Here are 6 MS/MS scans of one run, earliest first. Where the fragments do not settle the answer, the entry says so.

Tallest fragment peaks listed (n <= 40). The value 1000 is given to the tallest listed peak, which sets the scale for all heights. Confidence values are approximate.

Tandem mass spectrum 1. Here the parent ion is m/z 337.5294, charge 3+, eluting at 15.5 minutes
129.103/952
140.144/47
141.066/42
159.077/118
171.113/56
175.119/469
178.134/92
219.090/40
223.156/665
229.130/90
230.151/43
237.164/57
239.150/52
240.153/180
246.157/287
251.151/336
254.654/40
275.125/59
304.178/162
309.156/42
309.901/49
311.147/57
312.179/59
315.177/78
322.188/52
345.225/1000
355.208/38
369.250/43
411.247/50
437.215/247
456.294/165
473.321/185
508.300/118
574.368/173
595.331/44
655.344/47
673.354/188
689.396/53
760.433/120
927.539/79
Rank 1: HIADTKVAR (confidence 99%)
Ion assignments: 171.113 -> internal VA, 175.119 -> y1, 223.156 -> a2, 229.130 -> y2-NH3, 230.151 -> internal TK, 237.164 -> y4²⁺, 246.157 -> y2, 251.151 -> b2, 304.178 -> b3-H2O, 322.188 -> b3, 345.225 -> y3, 437.215 -> b4, 456.294 -> y4-NH3, 473.321 -> y4, 574.368 -> y5, 689.396 -> y6, 760.433 -> y7

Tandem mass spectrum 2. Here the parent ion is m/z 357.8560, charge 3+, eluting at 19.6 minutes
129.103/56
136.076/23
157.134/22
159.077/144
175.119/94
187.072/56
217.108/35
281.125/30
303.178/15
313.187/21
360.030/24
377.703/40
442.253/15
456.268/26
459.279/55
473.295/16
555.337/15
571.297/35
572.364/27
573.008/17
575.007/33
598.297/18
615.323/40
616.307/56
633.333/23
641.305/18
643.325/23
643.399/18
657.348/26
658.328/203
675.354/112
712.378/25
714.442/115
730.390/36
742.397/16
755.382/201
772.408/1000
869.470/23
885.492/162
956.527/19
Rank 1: DAIPSERQR (confidence 99%)
Ion assignments: 159.077 -> a2, 175.119 -> y1, 187.072 -> b2, 303.178 -> y2, 377.703 -> y6-H2O²⁺, 442.253 -> y3-NH3, 459.279 -> y3, 571.297 -> y4-NH3, 598.297 -> internal PSERQ, 657.348 -> y5-H2O, 658.328 -> y5-NH3, 675.354 -> y5, 755.382 -> y6-NH3, 772.408 -> y6, 885.492 -> y7, 956.527 -> y8

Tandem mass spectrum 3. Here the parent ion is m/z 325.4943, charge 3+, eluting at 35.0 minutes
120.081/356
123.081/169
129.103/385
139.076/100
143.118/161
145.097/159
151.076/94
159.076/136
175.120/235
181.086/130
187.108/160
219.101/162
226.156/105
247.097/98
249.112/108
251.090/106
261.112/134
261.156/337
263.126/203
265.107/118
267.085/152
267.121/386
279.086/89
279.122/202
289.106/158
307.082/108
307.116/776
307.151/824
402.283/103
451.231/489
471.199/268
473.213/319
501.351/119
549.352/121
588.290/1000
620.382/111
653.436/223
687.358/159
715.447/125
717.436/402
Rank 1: TADVHFER (confidence 99%)
Ion assignments: 120.081 -> Imm-F, 145.097 -> a2, 175.120 -> y1, 451.231 -> y3, 588.290 -> y4, 687.358 -> y5

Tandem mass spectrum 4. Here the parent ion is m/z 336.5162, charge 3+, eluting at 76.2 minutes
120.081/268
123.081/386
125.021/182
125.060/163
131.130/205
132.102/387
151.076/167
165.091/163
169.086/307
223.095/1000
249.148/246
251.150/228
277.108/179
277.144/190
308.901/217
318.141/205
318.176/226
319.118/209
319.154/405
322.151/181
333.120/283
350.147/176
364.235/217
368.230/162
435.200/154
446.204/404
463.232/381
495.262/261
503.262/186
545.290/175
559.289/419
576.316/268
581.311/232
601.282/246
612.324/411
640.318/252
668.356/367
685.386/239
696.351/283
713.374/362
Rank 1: M[Oxidation]EHLIHVL (confidence 75%); anything else (confidence 25%)
Ion assignments: 132.102 -> y1, 350.147 -> b3-CH4SO, 368.230 -> y3, 463.232 -> b4-CH4SO, 576.316 -> b5-CH4SO, 640.318 -> b5, 713.374 -> b6-CH4SO

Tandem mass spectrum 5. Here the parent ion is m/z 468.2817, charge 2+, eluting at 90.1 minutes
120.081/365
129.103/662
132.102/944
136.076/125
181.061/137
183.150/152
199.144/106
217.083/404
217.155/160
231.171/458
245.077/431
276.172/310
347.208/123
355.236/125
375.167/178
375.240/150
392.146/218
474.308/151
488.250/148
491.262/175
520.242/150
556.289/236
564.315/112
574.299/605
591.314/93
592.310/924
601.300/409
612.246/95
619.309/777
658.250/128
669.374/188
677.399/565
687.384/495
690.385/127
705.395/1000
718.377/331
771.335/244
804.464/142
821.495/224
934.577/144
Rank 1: KAFGSTIVI (confidence 95%)
Ion assignments: 120.081 -> Imm-F, 132.102 -> y1, 231.171 -> y2, 347.208 -> b3, 491.262 -> b5, 564.315 -> a6, 574.299 -> b6-H2O, 592.310 -> b6, 677.399 -> a7, 687.384 -> b7-H2O, 705.395 -> b7, 804.464 -> b8
Another precursor seems to contribute: DEFKVVVV (2+, m/z 467.77): 217.155 -> y2, 245.077 -> b2, 392.146 -> b3, 520.242 -> b4, 619.309 -> b5, 718.377 -> b6

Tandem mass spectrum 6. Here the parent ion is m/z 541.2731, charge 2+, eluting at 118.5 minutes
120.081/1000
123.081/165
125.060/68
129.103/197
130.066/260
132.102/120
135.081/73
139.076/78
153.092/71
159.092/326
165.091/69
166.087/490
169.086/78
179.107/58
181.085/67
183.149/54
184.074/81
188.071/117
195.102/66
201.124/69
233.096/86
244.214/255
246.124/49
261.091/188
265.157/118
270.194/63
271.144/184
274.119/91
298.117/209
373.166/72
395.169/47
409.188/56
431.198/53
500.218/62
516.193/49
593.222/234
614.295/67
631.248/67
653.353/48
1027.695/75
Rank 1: MELGLSWVF (confidence 99%)
Ion assignments: 120.081 -> Imm-F, 159.092 -> Imm-W, 166.087 -> y1, 201.124 -> internal LS, 233.096 -> a2, 246.124 -> internal SW-CO, 261.091 -> b2, 265.157 -> y2, 274.119 -> internal SW, 431.198 -> b4

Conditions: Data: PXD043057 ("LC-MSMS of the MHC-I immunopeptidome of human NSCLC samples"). This one is from Homo sapiens. Sample conditions: material: lung tumor tissue; clinical group: non-small cell lung carcinoma; extract: MHC class I immunoprecipitation (W6/32), eluted peptides. Peptides analyzed as is, no protease digest. Mass spectrometer used: orbitrap.